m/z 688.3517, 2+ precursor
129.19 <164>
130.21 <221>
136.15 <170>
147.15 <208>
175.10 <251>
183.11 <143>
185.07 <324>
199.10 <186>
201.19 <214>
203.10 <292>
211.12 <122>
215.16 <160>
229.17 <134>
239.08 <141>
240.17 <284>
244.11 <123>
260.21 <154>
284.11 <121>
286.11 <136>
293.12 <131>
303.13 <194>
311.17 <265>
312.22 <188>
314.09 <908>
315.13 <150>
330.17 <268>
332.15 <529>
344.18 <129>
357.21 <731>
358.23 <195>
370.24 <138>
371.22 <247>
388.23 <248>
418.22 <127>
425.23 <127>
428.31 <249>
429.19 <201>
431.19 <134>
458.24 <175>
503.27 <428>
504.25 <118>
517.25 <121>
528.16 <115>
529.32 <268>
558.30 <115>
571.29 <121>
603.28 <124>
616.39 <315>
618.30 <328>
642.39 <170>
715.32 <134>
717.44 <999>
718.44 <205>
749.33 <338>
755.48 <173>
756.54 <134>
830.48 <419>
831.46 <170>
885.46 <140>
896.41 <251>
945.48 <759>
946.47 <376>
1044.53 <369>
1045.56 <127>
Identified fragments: 147.15 y1 | 260.21 y2 | 388.23 y3 | 503.27 y4 | 616.39 y5 | 717.44 y6 | 830.48 y7 | 945.48 y8 | 1044.53 y9 | 203.10 b2 | 332.15 b3 | 431.19 b4 | 129.19 y1-H2O | 370.24 y3-H2O | 371.22 y3-NH3 | 185.07 b2-H2O | 314.09 b3-H2O | 528.16 b5-H2O | 175.10 a2 | 504.25 y4 M+1 | 718.44 y6 M+1 | 831.46 y7 M+1 | 946.47 y8 M+1 | 1045.56 y9 M+1
Candidates, best first:
1. DSEVDITLDQLK - 99%
Chemical formula: C58H98N14O24
Precursor mass error: +0.7 ppm
Matched intensity: 51%
Backbone bonds with an ion: 10 of 11
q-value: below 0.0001
Precursor neutral mass: 1374.689 Da
Order not fixed by the main ion series: D1-S2

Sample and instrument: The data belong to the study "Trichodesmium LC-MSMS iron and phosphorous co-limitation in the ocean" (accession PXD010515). Sampled organism(s): Trichodesmium erythraeum IMS101. Peptides were generated by digestion with trypsin. Mass spectrometer used: Orbitrap Fusion. Low-resolution MS/MS; allow 0.5 m/z on fragment masses.